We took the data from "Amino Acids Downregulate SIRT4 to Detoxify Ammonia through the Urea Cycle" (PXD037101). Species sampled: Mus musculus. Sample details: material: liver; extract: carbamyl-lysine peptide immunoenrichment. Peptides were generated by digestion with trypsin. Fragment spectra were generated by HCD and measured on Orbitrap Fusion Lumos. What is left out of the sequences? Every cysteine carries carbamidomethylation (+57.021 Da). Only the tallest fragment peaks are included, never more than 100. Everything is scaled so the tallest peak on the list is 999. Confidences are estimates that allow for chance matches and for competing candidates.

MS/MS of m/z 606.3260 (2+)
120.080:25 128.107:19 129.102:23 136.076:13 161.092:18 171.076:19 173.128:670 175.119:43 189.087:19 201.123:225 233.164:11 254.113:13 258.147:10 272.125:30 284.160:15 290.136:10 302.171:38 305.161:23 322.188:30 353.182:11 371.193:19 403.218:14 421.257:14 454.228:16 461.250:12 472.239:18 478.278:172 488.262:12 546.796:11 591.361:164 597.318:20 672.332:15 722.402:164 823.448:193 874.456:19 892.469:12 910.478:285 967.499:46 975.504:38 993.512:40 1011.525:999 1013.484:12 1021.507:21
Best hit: TVTSTMLGVFR
Estimated confidence: almost certain, 99%
Mods: none
Precursor error: -0.5 ppm
Cleavages seen: 9 of 10
Species: Mus musculus
Peak labels:
y1 +R	175.119
y2 +F	322.188
y3 +V	421.257
y4 +G	478.278
y5 +L	591.361
y6 +M	722.402
y7 +T	823.448
y8 +S	910.478
y9 +T	1011.525
b2 +TV	201.123
b3 +T	302.171
y2-NH3	305.161
y4-NH3	461.250
y7-H2O++	403.218
y8-H2O	892.469
y9-H2O	993.512
y10-H2O++	546.796
b3-H2O	284.160
b4-H2O	371.193
b5-H2O	472.239
a2	173.128
prec-H2O++	597.318
int. TS-CO	161.092
int. TS-H2O	171.076
int. TS	189.087
int. TST-H2O	272.125
int. TST	290.136
imm. F	120.080